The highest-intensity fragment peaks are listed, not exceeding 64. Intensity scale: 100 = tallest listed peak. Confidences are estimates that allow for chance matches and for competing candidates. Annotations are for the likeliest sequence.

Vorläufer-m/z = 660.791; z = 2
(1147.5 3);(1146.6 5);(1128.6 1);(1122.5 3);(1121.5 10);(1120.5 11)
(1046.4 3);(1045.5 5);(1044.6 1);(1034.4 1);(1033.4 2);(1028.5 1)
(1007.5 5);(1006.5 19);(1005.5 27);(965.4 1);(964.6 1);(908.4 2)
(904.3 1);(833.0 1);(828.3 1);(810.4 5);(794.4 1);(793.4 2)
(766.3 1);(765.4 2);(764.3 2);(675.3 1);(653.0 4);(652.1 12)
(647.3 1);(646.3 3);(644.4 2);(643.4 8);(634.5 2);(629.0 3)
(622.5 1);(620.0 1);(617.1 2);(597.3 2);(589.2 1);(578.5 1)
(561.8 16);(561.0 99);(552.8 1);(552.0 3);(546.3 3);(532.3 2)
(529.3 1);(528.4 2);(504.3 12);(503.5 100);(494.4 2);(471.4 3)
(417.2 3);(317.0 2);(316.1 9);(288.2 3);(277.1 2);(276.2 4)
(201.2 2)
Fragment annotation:
  201.2 b2
  316.1 b3
  417.2 y3
  503.5 y8 2+
  528.4 b5
  561.0 y9 2+
  646.3 y5
  647.3 y5 isotope
  652.1 parent-H2O 2+
  1005.5 y8
  1006.5 y8 isotope
  1120.5 y9
  1121.5 y9 isotope
  1146.6 b10
  1147.5 b10 isotope
Sequence: SLDPDM(ox)NDELR
Conf.: confident, 99%
Modifications: oxidation on M6
Elemental formula: C52H85N15O23S
Monoisotopic mass: 1319.5663 Da
Matched intensity: 71%
Protein: Cell division protein FtsZ (ftsZ, P0A9A8)
Stretches of unproven order: S1-L2, P4-D5, N7-D8, E9-L10

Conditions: Source species: Escherichia coli. The study asks how formylation or acetylation of initiator methionines affects their oxidation and their enzymatic reduction by methionine sulfoxide reductases. These two runs appear to be in vitro assays of a formylated MobB N-terminal substrate reduced by MsrA or by MsrB. Sample conditions: method: C18 nanoLC, Orbitrap Fusion Lumos, positive mode, DDA CID. Protease used: trypsin. The fragments were produced by CID. The fragment scans are low resolution (about ±0.5 m/z).